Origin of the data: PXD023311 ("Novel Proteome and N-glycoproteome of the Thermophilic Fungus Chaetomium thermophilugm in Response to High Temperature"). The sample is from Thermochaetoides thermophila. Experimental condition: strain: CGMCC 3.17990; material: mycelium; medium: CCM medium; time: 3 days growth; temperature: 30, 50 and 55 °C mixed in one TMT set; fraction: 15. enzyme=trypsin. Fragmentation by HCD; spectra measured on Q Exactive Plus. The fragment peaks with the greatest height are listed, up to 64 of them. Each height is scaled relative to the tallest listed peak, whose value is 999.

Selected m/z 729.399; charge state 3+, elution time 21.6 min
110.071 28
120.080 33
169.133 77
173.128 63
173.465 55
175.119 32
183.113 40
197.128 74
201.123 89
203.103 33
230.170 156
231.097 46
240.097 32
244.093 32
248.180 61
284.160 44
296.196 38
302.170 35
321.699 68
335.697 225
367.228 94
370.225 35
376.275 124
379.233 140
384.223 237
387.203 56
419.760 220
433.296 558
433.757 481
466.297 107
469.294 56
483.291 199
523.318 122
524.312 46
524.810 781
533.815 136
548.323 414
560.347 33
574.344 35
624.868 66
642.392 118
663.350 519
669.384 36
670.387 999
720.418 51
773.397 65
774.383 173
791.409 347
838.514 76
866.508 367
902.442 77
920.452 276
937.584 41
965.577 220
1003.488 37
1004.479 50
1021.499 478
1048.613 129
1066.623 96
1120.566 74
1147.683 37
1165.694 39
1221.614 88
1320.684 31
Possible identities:
  (tmt)-HVGFPVVTVTEQDDGK(tmt), probability 0.99
Molecular formula: C92[13C]8H158N22[15N]2O30 | Calculated monoisotopic mass: 2185.1785 Da | Cleavages seen: 15 of 15 | Protein match: Aminopeptidase (CTHT_0067310, G0SGR7) | Protein's organism: Chaetomium thermophilum | Observed mass: 2185.175 Da
Assigned peaks: 376.275 -> y1 | 433.296 -> y2 | 548.323 -> y3 | 663.350 -> y4 | 791.409 -> y5 | 920.452 -> y6 | 1021.499 -> y7 | 1120.566 -> y8 | 1221.614 -> y9 | 1320.684 -> y10 | 367.228 -> b1 | 466.297 -> b2 | 523.318 -> b3 | 670.387 -> b4 | 335.697 -> b4++ | 384.223 -> b5++ | 866.508 -> b6 | 433.757 -> b6++ | 965.577 -> b7 | 483.291 -> b7++ | 1066.623 -> b8 | 533.815 -> b8++ | 1165.694 -> b9 | 773.397 -> y5-H2O | 774.383 -> y5-NH3 | 387.203 -> y5-H2O++ | 902.442 -> y6-H2O | 1003.488 -> y7-H2O | 1004.479 -> y7-NH3 | 1048.613 -> b8-H2O | 524.810 -> b8-H2O++ | 1147.683 -> b9-H2O | 574.344 -> b9-H2O++ | 624.868 -> b10-H2O++ | 642.392 -> a4 | 838.514 -> a6 | 937.584 -> a7 | 169.133 -> int. PV-CO | 173.128 -> int. VT-CO | 183.113 -> int. VT-H2O | 197.128 -> int. PV | 201.123 -> int. VT | 203.103 -> int. TE-CO | 231.097 -> int. TE | 244.093 -> int. QD | 284.160 -> int. TVT-H2O | 296.196 -> int. PVV | 302.170 -> int. TVT | 110.071 -> imm. H | 120.080 -> imm. F | 230.170 -> whole tag